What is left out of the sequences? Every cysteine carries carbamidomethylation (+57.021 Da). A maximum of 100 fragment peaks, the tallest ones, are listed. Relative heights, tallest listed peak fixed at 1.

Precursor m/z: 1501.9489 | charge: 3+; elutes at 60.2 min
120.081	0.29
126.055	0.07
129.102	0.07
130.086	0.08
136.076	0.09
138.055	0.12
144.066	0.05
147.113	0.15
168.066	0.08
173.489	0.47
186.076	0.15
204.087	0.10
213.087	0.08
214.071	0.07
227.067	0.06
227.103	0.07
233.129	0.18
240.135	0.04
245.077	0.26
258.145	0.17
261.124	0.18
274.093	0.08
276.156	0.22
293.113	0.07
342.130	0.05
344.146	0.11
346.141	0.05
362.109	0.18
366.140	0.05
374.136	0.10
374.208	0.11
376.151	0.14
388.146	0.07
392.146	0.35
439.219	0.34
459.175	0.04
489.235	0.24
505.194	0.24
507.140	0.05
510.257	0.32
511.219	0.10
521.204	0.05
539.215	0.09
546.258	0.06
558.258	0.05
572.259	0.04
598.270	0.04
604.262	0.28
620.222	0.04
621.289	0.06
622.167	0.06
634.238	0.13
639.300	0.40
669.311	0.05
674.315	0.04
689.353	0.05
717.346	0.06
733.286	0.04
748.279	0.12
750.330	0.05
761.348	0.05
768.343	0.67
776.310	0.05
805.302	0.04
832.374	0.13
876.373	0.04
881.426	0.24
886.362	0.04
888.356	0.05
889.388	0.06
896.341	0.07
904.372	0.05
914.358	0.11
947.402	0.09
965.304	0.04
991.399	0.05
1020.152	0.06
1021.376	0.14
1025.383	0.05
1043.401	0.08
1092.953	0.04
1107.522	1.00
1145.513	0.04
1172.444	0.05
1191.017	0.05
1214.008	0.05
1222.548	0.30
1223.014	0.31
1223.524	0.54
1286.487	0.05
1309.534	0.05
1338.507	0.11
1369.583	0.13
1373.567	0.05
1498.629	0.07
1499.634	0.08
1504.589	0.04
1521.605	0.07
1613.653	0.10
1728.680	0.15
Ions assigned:
120.081 → immonium F
129.102 → y1-H2O
130.086 → y1-NH3
136.076 → immonium Y
147.113 → y1
213.087 → int PD
227.067 → b2-H2O
227.103 → int PE
233.129 → int PY-CO
245.077 → b2
258.145 → y2-H2O
261.124 → int PY
276.156 → y2
293.113 → int YE
342.130 → int DPE
344.146 → int LDD
374.136 → b3-H2O
374.208 → int PYL
376.151 → int PDY
388.146 → int NGTD
392.146 → b3
439.219 → y3
459.175 → int DDID
489.235 → int DPYL
505.194 → int PDYE
507.140 → int DDEM(ox)
510.257 → y4
511.219 → a4
521.204 → b4-H2O
539.215 → b4
598.270 → int PEIEE
604.262 → int PYLDD
621.289 → y5-H2O
634.238 → int PDYEE
639.300 → y5
669.311 → int PEIEEA
717.346 → int PYLDDI
733.286 → b6-H2O
748.279 → int PDYEEN
750.330 → y6-H2O
768.343 → y6
881.426 → y7
886.362 → a7
896.341 → b7-H2O
914.358 → b7
1025.383 → b8-H2O
1043.401 → b8
1092.953 → y18^2
1107.522 → y9
1172.444 → b9
1191.017 → y20-CH4SO^2
1214.008 → y20-H2O^2
1222.548 → y10
1223.014 → y20^2
1223.524 → y20^2 13C
1286.487 → b10
1369.583 → y11
1498.629 → y12
1499.634 → y12 13C
1613.653 → y13
1728.680 → y14
Suggested sequence: EDFFPDYEENGTDLSGAGDPYLDDIDDEM(ox)DPEIEEAYEK
Chance of being right: 99%
Modified residues: oxidation on M29
Chemical formula: C194H271N41O81S
Error: +4.0 ppm
Share of listed intensity explained: 76%
Protein match: Polyadenylate-binding protein-interacting protein 1 (PAIP1, Q9H074)
Organism: Homo sapiens
Precursor neutral mass: 4502.825 Da
Residues whose order the peaks leave open: E1-D2, P5-Y7, G11-D19, P20-Y21, L22-I25, P31-E32

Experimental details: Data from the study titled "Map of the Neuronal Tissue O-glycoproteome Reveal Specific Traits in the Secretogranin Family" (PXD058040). Source species: Homo sapiens. Conditions of this sample: strain: SH-SY5Y; material: conditioned culture medium (secretome); genotype: wild type; medium: serum-free RPMI. The protein sample was treated with trypsin for digestion. For these measurements the instrument was Orbitrap Fusion and fragmentation was done by HCD.